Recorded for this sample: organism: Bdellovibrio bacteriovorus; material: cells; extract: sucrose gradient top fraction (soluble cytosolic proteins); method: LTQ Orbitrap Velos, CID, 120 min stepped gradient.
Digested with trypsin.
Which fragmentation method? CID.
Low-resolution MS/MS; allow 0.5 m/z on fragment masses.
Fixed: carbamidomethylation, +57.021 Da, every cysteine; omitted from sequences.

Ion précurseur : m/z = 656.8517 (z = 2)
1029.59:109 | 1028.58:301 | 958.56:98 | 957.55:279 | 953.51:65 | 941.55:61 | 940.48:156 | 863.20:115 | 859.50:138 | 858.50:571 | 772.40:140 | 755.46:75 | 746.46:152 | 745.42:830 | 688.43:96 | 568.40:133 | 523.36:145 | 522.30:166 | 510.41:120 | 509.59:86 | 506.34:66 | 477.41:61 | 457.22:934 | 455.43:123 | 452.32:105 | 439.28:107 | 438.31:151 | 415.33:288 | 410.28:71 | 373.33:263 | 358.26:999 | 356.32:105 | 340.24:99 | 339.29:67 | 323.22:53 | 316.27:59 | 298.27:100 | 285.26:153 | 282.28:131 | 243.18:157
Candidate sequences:
- NGLAVLGM[Oxidation]PAPEK (prob. 0.99)
Mods: oxidation on M8; Theoretical neutral mass: 1311.6857 Da; Error: +2.4 ppm; Matched intensity: 50%; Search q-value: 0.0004; Protein: Arginine--tRNA ligase (argS, Q6MLI2); Location: 567-579
Fragment assignments: b3 at 285.26, b4-NH3 at 339.29, b4 at 356.32, y3 at 373.33, b5-NH3 at 438.31, b5 at 455.43, b6 at 568.40, y6 at 688.43, y7 at 745.42, y7 isotope at 746.46, b8-NH3 at 755.46, b8 at 772.40, y8 at 858.50, y8 isotope at 859.50, b10 at 940.48, b10 isotope at 941.55, y9 at 957.55, y9 isotope at 958.56, y10 at 1028.58, y10 isotope at 1029.59